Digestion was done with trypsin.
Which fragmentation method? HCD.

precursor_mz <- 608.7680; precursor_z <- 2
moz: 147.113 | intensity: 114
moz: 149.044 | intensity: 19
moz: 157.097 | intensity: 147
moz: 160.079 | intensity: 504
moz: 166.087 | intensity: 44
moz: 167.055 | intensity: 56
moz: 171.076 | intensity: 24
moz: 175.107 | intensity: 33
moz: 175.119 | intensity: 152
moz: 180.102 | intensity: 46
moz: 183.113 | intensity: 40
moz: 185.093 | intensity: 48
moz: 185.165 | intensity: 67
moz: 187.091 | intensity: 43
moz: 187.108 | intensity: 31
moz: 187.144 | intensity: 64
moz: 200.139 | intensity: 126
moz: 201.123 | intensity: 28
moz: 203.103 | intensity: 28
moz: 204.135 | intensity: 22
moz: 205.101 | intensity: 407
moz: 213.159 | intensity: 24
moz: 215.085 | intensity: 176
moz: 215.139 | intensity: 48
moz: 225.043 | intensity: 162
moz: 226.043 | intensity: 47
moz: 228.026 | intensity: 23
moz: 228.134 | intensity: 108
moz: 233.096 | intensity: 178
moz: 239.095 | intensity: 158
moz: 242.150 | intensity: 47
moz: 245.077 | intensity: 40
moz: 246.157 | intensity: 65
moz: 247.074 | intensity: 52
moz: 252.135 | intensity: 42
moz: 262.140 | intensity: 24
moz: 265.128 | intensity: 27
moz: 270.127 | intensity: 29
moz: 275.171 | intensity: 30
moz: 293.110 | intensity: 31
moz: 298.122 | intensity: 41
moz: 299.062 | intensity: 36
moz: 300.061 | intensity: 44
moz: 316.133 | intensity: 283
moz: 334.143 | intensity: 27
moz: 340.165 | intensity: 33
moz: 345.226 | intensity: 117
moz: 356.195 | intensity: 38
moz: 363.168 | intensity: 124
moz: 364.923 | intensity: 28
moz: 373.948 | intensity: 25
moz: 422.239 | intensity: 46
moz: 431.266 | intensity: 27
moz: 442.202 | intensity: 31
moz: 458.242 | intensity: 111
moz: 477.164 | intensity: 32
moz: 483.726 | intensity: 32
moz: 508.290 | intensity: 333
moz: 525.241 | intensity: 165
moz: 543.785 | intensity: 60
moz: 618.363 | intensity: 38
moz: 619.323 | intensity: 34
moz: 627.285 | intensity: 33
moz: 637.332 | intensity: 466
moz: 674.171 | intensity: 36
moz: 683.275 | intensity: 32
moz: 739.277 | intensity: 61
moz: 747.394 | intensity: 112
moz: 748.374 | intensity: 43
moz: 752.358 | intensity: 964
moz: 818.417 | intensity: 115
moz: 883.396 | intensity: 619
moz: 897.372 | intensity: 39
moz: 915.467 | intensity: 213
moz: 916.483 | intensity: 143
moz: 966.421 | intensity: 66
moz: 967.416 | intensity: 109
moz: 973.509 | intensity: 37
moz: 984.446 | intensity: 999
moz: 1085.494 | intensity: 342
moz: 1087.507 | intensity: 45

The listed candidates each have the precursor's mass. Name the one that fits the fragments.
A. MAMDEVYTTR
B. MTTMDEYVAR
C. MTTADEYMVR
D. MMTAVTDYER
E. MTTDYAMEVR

It is B, MTTMDEYVAR.

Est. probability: 99%
Ions assigned: 175.107 int(TT-CO), 175.119 y1, 185.093 int(TT-H2O), 203.103 int(TT), 205.101 a2, 215.085 b2-H2O, 233.096 b2, 245.077 int(DE), 246.157 y2, 247.074 int(MD), 316.133 b3-H2O, 334.143 b3, 345.226 y3, 442.202 y7^2+, 477.164 int(TMDE), 483.726 y8-H2O^2+, 508.290 y4, 619.323 y5-H2O, 637.332 y5, 752.358 y6, 883.396 y7, 967.416 y8-NH3, 984.446 y8, 1085.494 y9